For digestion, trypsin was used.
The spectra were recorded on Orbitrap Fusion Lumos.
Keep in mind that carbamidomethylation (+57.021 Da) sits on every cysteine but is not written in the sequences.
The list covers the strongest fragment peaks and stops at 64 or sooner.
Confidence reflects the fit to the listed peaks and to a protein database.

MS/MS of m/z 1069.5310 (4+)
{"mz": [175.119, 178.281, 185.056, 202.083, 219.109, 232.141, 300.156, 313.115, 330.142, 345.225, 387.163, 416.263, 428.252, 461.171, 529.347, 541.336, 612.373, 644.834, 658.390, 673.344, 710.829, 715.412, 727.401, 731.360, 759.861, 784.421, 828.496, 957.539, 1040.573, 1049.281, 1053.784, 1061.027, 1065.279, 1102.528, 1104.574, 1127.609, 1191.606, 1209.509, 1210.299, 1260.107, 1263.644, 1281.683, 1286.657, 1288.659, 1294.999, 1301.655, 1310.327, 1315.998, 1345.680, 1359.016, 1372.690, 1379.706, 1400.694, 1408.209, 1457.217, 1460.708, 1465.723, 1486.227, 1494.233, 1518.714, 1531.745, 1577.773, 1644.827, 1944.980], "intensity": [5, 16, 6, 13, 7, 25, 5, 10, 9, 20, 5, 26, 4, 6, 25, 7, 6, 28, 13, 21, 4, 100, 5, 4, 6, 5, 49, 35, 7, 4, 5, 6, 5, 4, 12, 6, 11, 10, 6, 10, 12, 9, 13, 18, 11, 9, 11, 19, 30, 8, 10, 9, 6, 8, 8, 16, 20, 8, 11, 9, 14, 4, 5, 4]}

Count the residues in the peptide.
The peptide has 40 residues.

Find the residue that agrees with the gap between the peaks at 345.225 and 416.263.
Delta = 71.038; match: alanine (A) (residue mass 71.037).

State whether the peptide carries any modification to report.
Yes, it is modified: oxidation on M31.

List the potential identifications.
SNQGTCYNQRPIVSVGDEVVKGEILADGPSM[+15.9949]ELGELALGR
Match probability: 99%

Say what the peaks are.
175.119 [y1], 232.141 [y2], 345.225 [y3], 416.263 [y4], 529.347 [y5], 658.390 [y6], 715.412 [y7], 828.496 [y8], 957.539 [y9], 1104.574 [y10], 1191.606 [y11], 1288.659 [y12], 644.834 [y12^2], 1345.680 [y13], 673.344 [y13^2], 1460.708 [y14], 1531.745 [y15], 1644.827 [y16], 1944.980 [y36^2], 1315.998 [y37^3], 202.083 [b2], 330.142 [b3], 387.163 [b4], 1209.509 [b10], 1518.714 [b13], 759.861 [b13^2], 1102.528 [b20^2], 1372.690 [b25^2], 1408.209 [b26^2], 1465.723 [b27^2], 1494.233 [b28^2], 1040.573 [y10-CH4SO], 1127.609 [y11-CH4SO], 1281.683 [y13-CH4SO], 185.056 [b2-NH3], 313.115 [b3-NH3], 1457.217 [b27-NH3^2], 1577.773 [b30-NH3^2], 1065.279 [precursor-NH3^4], 300.156 [int(GEI)], 428.252 [int(KGEI)], 461.171 [int(PSM[+15.9949]E)]

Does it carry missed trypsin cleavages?
The count is 1, after K21.

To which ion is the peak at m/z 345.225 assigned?
m/z 345.225 is y3: the last 3 residues (LGR), charge 1+.

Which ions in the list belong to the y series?
y1, y2, y3, y4, y5, y6, y7, y8, y9, y10, y11, y12, y13, y14, y15, y16, y36 and y37.